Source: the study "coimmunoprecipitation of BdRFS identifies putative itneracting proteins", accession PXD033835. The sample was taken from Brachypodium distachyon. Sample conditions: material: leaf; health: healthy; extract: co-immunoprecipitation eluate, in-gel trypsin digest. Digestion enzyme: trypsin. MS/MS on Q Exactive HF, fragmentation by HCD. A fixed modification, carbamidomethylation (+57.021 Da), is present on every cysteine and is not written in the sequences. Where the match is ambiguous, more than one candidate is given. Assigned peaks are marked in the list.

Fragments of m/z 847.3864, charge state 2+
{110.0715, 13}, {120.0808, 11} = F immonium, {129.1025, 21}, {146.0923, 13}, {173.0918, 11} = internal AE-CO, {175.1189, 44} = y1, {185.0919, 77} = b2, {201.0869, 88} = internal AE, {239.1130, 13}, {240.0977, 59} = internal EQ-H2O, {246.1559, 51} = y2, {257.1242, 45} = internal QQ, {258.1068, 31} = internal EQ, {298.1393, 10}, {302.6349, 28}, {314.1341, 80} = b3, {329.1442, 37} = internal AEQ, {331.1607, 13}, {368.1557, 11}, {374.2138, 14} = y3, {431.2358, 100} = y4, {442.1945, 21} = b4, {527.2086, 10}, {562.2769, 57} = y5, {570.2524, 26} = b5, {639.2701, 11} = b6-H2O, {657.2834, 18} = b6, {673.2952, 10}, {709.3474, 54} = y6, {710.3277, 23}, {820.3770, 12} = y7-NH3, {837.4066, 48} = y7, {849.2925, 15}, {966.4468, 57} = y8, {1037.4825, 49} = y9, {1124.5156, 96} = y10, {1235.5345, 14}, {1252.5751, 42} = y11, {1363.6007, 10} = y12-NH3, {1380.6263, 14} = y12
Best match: (+42.01)-AAEQQSAEQFMGQAR, probability 0.99
Elemental formula: C69H108N22O26S
Monoisotopic mass: 1692.7526 Da
Bonds covered: 13 of 14
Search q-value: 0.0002
From protein: Aminopeptidase (LOC100827486, I1HYR8)
Position in protein: 2-16
Species: Brachypodium distachyon
Measured neutral mass: 1692.758 Da